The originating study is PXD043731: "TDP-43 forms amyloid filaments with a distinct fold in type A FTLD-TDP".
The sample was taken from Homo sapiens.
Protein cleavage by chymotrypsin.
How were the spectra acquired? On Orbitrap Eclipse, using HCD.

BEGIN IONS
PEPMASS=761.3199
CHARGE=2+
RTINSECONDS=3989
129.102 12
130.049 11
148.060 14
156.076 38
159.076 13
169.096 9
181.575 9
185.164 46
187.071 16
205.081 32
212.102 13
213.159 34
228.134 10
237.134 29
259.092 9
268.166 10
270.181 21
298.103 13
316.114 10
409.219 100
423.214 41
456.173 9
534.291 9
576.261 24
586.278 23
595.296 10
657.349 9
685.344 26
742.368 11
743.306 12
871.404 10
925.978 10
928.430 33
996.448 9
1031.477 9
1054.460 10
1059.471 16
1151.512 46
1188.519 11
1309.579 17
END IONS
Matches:
#1 VHWYVGEGMEEGE: 0.99
Formula: C67H92N16O23S
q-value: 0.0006
Fragment annotation:
148.060 → y1
205.081 → y2
237.134 → b2
423.214 → b3
586.278 → b4
685.344 → b5
742.368 → b6
871.404 → b7
928.430 → b8
1059.471 → b9
1188.519 → b10
130.049 → y1-H2O
187.071 → y2-H2O
316.114 → y3-H2O
657.349 → a5
1031.477 → a9